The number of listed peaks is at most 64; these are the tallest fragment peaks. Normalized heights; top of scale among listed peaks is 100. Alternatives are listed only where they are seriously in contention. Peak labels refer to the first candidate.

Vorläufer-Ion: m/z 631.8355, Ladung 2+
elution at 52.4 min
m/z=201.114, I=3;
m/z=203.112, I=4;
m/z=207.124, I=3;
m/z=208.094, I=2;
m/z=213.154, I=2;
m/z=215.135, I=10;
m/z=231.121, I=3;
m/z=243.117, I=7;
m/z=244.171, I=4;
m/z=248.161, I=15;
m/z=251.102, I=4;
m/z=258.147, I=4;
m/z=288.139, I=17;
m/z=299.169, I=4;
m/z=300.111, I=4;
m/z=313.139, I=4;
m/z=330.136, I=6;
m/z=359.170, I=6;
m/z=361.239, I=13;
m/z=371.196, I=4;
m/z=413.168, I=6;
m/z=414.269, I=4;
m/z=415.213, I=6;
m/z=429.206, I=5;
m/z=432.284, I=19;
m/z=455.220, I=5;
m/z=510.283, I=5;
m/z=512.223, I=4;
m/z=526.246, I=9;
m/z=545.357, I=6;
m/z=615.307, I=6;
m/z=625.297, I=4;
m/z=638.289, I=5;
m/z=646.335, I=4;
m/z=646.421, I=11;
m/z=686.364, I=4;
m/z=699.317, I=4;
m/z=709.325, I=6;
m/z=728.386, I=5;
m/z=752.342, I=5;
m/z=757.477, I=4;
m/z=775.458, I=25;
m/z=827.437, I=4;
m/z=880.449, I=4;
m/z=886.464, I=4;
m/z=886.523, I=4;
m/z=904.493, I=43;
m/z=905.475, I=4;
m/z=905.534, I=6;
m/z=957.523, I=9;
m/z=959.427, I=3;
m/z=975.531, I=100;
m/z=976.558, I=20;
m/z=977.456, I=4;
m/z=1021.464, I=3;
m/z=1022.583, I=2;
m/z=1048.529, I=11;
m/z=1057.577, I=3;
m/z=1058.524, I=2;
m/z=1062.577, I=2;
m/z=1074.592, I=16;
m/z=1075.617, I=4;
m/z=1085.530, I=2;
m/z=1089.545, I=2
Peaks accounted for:
y2 +TK 248.161
y3 +L 361.239
y4 +A 432.284
y5 +L 545.357
y6 +T 646.421
y7 +E 775.458
y8 +E 904.493
y9 +A 975.531
y10 +V 1074.592
b3 +GMV 288.139
b4 +A 359.170
y4-H2O 414.269
y9-H2O 957.523
y10-NH3 1057.577
Assignment: GMVAEETLALTK (0.99)
PTMs: none
Formula: C54H95N13O19S
Monoisotopic mass: 1261.6588 Da
Mass error: -1.9 ppm
Explained intensity: 55%
Backbone bonds with an ion: 9 of 11
Residues whose order the peaks leave open: G1-M2, T11-K12

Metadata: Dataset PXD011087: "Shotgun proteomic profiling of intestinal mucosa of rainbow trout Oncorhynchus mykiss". The sample comes from Oncorhynchus mykiss. Recorded for this sample: material: posterior intestinal mucosa; treatment: Yersinia ruckeri biotype 2 (A7959-11) bath exposure; time: 3 days post exposure; extract: FASP tryptic digest. Protease: trypsin. Which instrument? TripleTOF 5600.